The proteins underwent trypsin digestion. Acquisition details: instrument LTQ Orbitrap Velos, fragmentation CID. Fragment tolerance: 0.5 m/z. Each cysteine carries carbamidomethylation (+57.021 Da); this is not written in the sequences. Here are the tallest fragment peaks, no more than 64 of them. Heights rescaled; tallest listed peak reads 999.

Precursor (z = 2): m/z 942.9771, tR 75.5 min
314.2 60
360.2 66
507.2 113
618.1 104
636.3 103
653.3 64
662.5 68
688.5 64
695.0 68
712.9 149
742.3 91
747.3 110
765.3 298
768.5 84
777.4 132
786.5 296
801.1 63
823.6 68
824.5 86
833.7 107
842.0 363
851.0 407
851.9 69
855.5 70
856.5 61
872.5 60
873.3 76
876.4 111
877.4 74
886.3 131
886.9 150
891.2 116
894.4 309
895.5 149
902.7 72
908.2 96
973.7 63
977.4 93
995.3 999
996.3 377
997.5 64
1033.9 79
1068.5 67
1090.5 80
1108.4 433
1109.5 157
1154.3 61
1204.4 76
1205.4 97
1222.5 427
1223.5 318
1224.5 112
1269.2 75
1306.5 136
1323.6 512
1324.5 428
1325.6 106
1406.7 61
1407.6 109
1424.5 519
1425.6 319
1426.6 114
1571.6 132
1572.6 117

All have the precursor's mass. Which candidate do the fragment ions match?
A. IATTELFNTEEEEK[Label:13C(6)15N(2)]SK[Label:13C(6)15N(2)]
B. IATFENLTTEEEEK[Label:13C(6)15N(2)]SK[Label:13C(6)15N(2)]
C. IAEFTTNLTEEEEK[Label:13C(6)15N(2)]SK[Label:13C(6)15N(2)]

Final answer: C, IAEFTTNLTEEEEK[Label:13C(6)15N(2)]SK[Label:13C(6)15N(2)].

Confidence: high, 99%
Fragment assignments: 995.3 is y8; 1424.5 is y12; 1323.6 is y11; 1108.4 is y9; 1324.5 is y11 13C; 1222.5 is y10; 851.0 is y14++; 996.3 is y8 13C; 842.0 is y14-H2O++; 1425.6 is y12 13C; 1223.5 is y10 13C; 894.4 is y7; 765.3 is y6; 786.5 is y13++; 1109.5 is y9 13C; 886.9 is y15++; 712.9 is y12++; 895.5 is y7 13C; 1306.5 is y11-NH3; 1571.6 is y13; 777.4 is y13-H2O++ or b7; 1572.6 is y13 13C; 507.2 is y4; 747.3 is y6-H2O; 1407.6 is y12-NH3; 636.3 is y5; 1205.4 is y10-NH3; 977.4 is y8-H2O; 1090.5 is y9-H2O; 873.3 is b8-NH3; 1204.4 is y10-H2O; 662.5 is y11++; 360.2 is y3-H2O; 653.3 is y11-H2O++; 1406.7 is y12-H2O; 314.2 is b3